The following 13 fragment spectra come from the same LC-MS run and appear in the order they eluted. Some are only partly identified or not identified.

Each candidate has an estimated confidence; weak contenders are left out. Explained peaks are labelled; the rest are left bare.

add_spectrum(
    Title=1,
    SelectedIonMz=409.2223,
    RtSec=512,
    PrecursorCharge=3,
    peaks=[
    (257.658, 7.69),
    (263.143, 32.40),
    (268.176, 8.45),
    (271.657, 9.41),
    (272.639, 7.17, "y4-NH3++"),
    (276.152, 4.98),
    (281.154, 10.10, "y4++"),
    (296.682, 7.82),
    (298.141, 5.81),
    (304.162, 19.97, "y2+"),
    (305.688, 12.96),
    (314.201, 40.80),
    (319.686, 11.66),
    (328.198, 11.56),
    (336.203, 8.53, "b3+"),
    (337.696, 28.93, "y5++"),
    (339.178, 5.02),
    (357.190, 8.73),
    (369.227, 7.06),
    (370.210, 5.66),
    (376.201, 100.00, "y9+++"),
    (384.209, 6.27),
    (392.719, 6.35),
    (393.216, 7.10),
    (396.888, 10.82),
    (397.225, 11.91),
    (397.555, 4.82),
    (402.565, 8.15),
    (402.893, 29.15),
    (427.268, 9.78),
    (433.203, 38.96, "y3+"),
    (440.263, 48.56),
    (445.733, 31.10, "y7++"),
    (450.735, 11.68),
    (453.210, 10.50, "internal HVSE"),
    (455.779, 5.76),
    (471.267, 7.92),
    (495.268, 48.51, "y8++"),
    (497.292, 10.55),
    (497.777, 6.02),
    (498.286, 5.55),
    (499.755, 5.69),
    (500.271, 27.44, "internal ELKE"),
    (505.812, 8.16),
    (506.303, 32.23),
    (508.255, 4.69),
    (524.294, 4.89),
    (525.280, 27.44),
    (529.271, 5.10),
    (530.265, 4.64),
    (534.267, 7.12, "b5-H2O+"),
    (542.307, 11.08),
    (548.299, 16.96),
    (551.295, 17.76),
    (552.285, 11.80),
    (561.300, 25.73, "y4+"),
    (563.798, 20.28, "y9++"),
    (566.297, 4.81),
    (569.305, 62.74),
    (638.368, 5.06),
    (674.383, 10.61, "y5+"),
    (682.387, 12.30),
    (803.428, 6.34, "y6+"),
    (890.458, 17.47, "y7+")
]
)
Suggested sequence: VHVSELKEER - 0.99
Mods: none
Molecular formula: C52H88N16O18

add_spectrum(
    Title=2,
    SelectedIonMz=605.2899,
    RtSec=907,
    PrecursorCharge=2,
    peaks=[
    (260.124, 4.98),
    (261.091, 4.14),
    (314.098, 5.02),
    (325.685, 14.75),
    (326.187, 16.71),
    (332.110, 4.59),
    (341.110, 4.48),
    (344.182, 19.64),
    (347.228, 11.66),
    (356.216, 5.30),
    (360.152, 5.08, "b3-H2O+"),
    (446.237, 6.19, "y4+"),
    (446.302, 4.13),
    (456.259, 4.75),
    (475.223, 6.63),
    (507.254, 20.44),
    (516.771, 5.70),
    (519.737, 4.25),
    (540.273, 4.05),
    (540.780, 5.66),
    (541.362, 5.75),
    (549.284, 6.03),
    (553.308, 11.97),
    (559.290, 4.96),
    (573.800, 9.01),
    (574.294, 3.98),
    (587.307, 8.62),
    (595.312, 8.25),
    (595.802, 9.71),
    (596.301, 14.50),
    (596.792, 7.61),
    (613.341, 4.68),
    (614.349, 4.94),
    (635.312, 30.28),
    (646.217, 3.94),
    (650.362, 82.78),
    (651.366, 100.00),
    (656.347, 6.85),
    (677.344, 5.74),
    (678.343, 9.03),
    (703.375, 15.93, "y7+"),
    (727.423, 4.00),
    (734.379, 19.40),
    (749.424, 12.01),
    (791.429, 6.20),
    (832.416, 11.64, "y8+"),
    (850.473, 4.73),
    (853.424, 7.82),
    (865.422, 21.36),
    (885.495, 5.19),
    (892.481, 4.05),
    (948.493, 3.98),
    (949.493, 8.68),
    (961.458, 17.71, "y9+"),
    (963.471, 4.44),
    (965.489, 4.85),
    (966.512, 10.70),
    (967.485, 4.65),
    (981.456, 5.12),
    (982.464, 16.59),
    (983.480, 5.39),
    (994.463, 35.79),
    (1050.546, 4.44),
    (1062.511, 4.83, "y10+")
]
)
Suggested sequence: FTEEGSLAAER - 0.90
Mods: none
Molecular formula: C51H80N14O20

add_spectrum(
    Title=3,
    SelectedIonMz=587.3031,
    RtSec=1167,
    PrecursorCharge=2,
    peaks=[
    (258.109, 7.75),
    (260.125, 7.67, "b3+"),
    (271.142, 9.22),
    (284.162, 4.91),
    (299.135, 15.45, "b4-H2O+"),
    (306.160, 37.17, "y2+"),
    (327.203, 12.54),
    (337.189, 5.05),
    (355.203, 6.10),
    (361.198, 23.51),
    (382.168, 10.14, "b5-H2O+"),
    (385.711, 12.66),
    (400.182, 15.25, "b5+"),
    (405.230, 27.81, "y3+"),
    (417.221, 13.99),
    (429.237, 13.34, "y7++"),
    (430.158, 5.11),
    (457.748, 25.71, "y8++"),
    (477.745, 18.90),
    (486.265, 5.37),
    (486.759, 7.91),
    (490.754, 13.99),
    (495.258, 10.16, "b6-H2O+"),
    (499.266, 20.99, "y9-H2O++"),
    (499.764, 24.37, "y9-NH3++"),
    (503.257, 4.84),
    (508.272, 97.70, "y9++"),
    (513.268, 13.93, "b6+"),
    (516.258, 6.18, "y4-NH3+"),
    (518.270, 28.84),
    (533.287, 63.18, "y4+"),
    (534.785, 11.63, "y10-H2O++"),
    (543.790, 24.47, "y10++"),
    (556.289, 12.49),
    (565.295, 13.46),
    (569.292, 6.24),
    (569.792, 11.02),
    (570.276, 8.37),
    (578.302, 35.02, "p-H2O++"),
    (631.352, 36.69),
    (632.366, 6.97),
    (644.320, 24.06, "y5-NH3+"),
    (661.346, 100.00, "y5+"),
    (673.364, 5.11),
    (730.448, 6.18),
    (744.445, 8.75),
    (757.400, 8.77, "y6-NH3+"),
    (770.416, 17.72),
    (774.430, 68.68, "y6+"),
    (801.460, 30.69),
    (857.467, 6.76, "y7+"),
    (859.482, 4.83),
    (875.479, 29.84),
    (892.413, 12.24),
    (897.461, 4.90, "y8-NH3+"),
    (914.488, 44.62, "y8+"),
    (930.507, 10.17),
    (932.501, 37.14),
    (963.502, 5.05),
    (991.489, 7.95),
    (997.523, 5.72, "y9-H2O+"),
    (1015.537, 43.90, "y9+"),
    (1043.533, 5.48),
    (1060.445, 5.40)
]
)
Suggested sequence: SATGT[Dehydrated]LQQVMR - 0.80 or anything else - 0.20

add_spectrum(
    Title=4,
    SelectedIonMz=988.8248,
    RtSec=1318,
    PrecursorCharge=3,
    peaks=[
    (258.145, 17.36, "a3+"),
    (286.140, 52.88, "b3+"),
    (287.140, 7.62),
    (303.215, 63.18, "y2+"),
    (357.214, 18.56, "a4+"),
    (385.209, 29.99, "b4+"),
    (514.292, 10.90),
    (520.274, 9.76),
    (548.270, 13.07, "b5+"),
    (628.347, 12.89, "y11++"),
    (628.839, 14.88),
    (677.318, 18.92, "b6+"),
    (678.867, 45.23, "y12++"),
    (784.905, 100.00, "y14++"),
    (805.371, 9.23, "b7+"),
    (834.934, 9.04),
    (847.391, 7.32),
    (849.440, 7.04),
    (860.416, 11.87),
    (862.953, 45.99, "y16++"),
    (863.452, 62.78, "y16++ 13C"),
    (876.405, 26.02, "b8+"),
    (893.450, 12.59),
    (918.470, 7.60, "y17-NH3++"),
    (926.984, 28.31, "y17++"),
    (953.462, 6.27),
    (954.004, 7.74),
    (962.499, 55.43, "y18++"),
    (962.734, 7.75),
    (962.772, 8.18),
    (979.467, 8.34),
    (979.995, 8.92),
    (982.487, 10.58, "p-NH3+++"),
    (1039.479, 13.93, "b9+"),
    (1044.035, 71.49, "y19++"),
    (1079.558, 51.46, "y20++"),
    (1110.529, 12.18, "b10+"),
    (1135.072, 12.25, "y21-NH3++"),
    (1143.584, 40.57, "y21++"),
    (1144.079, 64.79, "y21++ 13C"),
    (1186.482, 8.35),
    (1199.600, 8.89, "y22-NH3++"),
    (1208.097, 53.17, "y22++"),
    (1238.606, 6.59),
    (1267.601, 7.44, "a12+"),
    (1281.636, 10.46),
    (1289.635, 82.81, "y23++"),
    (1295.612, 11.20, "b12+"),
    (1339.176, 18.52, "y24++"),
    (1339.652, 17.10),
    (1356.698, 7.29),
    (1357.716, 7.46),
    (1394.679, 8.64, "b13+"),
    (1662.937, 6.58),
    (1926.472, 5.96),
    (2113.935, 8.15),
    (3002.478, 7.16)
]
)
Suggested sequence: N[Deamidated]GIVYEQAYAQGVPDTPPREVGTTDKR with an M+2 precursor - 0.90
Mods: deamidation on N1
Molecular formula: C128H200N36O45

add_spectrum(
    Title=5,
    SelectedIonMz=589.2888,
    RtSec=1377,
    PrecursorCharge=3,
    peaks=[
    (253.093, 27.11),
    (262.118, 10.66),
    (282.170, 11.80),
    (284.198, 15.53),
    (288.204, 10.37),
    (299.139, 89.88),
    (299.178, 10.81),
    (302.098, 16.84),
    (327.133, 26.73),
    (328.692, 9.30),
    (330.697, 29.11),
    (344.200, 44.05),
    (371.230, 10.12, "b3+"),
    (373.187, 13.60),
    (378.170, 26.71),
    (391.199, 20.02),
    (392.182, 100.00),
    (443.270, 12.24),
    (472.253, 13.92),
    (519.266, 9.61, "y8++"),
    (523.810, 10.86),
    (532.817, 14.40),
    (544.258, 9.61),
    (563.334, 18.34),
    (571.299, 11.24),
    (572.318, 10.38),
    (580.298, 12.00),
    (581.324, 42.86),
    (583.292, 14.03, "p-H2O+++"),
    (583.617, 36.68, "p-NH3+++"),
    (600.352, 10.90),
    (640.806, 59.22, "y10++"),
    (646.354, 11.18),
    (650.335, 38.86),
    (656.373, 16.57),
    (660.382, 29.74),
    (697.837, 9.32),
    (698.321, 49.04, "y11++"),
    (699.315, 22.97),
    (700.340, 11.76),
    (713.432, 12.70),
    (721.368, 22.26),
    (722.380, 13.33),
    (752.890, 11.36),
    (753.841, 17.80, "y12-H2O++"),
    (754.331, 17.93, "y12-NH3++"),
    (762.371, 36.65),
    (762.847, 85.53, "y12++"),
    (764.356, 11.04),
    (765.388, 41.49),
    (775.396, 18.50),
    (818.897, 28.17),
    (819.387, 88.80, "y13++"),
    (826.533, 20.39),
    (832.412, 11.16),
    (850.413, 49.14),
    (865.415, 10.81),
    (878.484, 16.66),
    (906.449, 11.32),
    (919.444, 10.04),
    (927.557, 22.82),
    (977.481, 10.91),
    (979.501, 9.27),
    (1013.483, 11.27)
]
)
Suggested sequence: KLEN[Deamidated]NEFMEALRDR - 0.70 or anything else - 0.30

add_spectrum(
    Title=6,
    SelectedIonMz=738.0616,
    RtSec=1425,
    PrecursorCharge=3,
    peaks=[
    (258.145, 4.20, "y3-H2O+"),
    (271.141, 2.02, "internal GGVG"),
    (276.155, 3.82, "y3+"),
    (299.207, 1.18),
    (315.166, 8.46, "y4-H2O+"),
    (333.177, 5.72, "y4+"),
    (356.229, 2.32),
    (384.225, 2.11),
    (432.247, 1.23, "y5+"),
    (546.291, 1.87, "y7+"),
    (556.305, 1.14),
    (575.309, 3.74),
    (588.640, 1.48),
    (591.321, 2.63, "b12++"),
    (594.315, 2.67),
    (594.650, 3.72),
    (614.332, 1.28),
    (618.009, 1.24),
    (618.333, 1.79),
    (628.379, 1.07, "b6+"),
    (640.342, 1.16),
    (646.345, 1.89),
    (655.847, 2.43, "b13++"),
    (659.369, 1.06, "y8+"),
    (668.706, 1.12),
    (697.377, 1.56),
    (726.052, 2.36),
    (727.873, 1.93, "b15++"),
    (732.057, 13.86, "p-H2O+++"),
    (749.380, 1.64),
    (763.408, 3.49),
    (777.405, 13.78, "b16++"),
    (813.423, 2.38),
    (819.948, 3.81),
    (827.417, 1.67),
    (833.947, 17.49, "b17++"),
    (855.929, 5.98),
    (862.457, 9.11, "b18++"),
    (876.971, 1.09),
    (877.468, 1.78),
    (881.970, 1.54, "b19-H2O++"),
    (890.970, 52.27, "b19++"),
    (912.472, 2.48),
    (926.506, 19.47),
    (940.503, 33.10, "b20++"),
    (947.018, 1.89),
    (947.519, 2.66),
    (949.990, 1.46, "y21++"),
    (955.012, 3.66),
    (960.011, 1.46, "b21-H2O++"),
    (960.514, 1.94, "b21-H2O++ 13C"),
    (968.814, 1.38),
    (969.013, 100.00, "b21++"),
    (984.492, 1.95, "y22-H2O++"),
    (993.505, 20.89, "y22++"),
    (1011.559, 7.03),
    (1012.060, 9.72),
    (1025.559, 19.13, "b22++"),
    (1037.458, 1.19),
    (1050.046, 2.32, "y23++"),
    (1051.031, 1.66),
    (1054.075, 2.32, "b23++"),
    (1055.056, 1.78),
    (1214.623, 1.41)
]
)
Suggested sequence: ILSASRPGGARDEGSVLGGVGLGS - 0.99
Mods: none
Molecular formula: C92H158N30O33

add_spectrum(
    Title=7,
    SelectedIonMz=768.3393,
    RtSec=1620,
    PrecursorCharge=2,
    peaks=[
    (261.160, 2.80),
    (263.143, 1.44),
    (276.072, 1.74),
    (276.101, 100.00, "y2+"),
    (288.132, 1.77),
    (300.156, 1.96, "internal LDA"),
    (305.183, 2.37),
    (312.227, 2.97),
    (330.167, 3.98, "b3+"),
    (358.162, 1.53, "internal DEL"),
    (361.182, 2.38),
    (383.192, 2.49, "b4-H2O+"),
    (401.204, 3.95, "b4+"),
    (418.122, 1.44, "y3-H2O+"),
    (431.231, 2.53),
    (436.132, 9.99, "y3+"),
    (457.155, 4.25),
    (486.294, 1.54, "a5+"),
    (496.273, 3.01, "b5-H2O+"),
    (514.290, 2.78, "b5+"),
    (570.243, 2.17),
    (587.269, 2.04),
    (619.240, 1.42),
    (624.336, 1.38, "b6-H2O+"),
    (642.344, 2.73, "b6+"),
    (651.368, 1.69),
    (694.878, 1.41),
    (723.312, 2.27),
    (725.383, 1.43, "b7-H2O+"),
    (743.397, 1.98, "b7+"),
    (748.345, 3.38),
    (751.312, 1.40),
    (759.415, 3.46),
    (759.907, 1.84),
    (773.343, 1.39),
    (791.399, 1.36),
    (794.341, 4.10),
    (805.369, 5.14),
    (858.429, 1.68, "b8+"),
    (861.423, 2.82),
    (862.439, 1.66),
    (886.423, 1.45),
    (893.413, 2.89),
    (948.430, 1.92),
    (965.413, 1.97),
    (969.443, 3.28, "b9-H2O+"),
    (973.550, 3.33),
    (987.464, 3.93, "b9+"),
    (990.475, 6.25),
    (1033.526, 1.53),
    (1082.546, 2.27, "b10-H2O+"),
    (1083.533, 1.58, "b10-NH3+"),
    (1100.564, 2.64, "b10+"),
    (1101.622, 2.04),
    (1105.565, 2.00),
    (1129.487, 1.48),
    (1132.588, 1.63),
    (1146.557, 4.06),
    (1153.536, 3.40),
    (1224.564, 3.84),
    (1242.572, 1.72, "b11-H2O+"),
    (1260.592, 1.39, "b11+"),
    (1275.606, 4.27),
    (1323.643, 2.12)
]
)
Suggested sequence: TLDALQTDELC[Carbamidomethyl]PC[Carbamidomethyl] - 0.99
Mods: carbamidomethylation on C11 and carbamidomethylation on C13
Molecular formula: C62H102N16O25S2

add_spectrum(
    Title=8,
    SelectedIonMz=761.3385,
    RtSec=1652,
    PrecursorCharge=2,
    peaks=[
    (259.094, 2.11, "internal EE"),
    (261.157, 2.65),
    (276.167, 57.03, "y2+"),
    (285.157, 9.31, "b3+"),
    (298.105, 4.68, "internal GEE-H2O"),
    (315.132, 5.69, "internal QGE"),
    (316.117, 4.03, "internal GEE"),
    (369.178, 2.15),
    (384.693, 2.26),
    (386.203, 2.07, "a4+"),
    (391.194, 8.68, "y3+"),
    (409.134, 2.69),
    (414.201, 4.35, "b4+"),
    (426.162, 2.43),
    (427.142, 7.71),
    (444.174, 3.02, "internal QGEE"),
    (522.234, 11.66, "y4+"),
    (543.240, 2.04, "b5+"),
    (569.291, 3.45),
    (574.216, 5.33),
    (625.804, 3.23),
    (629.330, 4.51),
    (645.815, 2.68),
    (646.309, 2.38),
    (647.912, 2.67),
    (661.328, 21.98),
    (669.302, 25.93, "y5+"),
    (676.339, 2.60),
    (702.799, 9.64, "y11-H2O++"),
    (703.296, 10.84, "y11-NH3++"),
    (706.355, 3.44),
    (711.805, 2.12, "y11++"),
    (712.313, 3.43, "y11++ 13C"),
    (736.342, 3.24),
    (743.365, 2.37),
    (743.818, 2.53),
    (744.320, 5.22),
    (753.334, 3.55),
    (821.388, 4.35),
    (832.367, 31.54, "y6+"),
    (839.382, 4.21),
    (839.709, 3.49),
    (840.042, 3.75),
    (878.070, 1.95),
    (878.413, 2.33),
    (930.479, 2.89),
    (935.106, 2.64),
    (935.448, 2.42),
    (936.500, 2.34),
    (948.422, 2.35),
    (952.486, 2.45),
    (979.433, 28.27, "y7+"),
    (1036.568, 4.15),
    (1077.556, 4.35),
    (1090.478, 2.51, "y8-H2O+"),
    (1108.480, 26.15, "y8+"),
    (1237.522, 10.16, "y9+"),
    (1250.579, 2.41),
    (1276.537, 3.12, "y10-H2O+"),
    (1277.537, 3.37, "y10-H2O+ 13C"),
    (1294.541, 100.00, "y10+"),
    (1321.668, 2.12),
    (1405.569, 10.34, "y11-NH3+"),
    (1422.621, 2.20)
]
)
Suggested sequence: VQGEEFYFMDTR - 0.99
Mods: none
Molecular formula: C68H96N16O22S

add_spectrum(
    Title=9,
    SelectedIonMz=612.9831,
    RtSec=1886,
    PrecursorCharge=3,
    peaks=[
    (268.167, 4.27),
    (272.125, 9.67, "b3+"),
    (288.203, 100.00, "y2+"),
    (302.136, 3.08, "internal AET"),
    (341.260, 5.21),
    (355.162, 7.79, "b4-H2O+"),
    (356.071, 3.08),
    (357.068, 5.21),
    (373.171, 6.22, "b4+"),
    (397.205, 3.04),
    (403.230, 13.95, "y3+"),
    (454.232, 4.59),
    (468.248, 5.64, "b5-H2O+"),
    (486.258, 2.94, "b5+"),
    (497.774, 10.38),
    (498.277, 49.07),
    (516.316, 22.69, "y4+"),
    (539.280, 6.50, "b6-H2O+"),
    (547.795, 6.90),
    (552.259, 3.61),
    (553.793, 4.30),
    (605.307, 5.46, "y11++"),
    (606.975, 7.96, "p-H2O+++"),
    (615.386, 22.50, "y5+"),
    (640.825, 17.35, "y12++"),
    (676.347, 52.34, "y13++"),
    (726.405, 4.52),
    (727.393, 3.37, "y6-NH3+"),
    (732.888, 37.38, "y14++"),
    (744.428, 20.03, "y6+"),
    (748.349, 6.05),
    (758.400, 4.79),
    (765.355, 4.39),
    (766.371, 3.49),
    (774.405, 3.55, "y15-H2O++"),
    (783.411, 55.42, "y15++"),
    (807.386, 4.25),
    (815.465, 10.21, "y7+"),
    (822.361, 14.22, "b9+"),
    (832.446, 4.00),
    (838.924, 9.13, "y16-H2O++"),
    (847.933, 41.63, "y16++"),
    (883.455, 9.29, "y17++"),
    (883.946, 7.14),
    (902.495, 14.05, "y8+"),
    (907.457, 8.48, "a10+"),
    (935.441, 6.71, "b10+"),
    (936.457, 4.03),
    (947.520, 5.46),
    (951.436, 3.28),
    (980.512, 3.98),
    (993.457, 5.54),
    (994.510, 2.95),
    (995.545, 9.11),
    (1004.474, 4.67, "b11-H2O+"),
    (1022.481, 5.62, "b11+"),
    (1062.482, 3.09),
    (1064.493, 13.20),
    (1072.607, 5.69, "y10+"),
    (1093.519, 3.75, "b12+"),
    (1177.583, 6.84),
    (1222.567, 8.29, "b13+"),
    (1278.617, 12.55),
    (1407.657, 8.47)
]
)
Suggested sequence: AAETLAADGISAEVIDLR with a sodium ion in place of a proton (+21.982 Da); the site is not settled - 0.90

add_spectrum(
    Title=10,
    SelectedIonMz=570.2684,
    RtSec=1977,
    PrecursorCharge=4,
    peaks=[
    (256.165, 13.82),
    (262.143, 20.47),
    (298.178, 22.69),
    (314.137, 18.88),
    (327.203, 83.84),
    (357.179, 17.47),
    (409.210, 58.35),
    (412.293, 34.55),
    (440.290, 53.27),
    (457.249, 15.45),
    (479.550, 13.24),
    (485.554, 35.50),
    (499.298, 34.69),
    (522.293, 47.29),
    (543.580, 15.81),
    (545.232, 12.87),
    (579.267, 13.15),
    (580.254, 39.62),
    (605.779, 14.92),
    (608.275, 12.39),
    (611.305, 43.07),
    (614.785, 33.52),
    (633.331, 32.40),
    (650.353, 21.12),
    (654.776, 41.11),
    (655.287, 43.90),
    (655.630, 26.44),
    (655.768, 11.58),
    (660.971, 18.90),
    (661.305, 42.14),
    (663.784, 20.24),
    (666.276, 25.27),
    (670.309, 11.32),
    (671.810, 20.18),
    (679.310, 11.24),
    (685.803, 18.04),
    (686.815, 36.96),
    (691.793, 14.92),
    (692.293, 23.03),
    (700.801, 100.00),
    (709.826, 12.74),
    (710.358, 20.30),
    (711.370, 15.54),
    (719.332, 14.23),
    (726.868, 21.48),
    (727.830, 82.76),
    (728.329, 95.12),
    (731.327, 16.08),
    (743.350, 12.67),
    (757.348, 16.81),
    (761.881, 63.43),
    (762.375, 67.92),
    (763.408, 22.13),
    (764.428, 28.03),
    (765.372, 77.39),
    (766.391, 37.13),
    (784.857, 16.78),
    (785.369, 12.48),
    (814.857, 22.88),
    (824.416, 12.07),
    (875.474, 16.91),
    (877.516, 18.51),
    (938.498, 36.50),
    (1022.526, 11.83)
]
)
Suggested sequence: unidentified

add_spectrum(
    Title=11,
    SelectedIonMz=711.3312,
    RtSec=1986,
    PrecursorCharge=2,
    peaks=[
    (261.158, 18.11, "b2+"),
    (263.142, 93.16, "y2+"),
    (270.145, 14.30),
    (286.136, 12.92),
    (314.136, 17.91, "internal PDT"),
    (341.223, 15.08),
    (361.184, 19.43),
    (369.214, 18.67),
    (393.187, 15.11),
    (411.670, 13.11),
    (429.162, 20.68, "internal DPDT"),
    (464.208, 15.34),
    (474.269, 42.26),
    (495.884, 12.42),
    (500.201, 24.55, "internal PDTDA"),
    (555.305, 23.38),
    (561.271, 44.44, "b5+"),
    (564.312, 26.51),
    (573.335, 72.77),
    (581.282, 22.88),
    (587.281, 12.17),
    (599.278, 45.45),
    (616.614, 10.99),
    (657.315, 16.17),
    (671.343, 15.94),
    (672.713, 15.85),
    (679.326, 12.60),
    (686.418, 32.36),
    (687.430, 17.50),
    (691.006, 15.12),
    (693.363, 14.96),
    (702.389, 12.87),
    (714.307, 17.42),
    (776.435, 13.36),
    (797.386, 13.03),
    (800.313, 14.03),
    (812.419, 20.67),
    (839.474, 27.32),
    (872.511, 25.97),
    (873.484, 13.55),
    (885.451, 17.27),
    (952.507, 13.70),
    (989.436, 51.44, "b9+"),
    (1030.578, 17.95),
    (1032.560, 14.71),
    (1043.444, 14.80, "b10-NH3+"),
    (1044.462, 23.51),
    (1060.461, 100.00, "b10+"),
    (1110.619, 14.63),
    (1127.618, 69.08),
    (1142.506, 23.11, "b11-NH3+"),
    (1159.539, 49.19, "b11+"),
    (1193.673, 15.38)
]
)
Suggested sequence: LFNADPDTDAVIM - 0.65 or anything else - 0.35

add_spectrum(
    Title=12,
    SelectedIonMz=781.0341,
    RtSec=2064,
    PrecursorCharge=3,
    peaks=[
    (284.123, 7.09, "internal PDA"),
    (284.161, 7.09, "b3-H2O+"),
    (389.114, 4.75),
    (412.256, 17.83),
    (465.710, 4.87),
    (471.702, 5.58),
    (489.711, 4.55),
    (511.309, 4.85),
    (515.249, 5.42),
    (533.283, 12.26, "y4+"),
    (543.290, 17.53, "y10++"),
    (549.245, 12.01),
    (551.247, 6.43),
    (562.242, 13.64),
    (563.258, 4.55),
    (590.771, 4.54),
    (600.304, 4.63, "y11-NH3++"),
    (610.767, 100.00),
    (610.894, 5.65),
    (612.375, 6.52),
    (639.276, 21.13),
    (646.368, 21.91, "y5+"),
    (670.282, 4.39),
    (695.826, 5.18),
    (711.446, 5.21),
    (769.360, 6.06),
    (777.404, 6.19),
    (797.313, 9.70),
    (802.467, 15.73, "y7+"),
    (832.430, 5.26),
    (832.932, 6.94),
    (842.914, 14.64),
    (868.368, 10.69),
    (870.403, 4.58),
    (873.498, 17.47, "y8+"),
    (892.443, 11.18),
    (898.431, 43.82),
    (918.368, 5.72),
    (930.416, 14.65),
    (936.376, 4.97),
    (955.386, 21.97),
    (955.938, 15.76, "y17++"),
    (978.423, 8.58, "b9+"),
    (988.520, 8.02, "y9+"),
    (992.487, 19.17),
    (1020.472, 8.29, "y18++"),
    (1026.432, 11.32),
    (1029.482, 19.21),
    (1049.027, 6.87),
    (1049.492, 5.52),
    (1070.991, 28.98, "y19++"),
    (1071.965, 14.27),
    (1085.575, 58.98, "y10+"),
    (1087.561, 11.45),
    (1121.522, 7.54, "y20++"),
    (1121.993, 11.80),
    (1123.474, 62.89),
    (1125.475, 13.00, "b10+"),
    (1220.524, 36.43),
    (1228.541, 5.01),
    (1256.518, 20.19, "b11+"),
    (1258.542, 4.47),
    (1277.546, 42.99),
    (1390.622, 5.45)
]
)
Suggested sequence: VTTEDPANQFMPDAGVITAWR + a sodium ion in place of a proton (+21.982 Da) (site open) - 0.90

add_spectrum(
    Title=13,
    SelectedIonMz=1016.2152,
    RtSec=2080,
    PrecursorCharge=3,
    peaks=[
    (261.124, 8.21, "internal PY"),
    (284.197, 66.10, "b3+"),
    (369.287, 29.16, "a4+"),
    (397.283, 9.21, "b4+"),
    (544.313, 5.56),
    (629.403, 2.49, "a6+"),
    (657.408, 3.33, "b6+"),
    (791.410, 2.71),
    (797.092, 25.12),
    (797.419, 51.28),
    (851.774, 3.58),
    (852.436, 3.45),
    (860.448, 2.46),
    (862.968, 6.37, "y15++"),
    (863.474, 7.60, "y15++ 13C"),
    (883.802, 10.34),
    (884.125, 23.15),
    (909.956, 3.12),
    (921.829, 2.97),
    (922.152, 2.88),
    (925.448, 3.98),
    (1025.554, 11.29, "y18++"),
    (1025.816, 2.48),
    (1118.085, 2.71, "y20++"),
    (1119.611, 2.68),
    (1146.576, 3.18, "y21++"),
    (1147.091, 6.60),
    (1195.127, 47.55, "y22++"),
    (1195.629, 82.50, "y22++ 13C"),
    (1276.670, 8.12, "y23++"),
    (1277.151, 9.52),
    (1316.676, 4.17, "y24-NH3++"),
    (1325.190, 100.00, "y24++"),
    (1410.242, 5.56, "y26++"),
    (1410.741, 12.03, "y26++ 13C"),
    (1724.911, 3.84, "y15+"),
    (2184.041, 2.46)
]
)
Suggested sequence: ILGLPYPGGQPIDQLAQQGNPEAIRFPR with an M+1 precursor - 0.90
Mods: none
Molecular formula: C138H217N39O39

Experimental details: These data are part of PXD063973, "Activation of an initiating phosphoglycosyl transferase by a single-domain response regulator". Sample: Myxococcus xanthus DK 1622. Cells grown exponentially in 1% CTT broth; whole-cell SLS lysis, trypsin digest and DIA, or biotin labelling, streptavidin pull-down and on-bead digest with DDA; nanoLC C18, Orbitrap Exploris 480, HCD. Conditions of this sample: strain: DK1622 background; material: cells. The peptides result from digestion with trypsin. MS/MS on Orbitrap Exploris 480, fragmentation by HCD.